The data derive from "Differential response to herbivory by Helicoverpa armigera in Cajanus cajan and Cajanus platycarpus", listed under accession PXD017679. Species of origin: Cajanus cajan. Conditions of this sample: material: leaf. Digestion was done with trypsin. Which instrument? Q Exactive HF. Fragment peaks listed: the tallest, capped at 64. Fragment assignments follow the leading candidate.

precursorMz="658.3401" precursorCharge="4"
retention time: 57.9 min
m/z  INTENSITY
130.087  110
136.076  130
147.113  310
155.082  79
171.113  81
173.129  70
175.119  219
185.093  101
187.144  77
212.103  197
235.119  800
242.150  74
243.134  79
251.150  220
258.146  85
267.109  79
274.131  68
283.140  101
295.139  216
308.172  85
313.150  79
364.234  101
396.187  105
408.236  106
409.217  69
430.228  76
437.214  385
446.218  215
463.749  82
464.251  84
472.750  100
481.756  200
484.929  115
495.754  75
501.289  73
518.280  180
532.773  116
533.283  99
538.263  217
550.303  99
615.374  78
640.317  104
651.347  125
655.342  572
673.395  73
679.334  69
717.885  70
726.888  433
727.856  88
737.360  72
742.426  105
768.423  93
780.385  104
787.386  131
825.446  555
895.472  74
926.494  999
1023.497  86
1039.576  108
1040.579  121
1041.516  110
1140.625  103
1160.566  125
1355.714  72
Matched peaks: y1 +K (147.11), y4 +ELE (518.28), y5 +H (655.34), y6 +I (768.42), y7 +G (825.45), y8 +T (926.49), y8 2+ (463.75), y9 +I (1039.58), y10 +T (1140.63), y13 +GGT (1355.71), y14 2+ +P (726.89), y14 3+ (484.93), b2 +HP (235.12), b5 +GQL (533.28), b8 2+ +KDD (446.22), b9 2+ +V (495.75), y1-NH3 (130.09), y2-H2O (258.15), y14-H2O 2+ (717.89), b3-H2O (274.13), b8-H2O 2+ (437.21), b11-H2O (1160.57), b16-H2O 2+ (787.39), PG internal (155.08), GI internal (171.11), SP internal (185.09), PGG internal (212.10), QL internal (242.15), EL internal (243.13), IH internal (251.15), HE internal (267.11), PGQ internal (283.14), GIH internal (308.17), PGGT internal (313.15), TGIH internal (409.22), y8 2+ iso1 (464.25), y9 iso1 (1040.58)
Interpretation: HPGQLKDDVTSPGGTTITGIHELEK (99%)
Modifications: none
Elemental formula: C113H184N32O40
Precursor error: -1.3 ppm
Matched intensity: 71%
Cleavages seen: 14 of 24
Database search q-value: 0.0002
From protein: Pyrroline-5-carboxylate reductase (KK1_032072, A0A151RUX3)
Species: Cajanus cajan
Observed mass: 2629.331 Da
Order taken from the database: H1-P2, G3-L5, K6-D8, T10-S11, G13-T15, E22-E24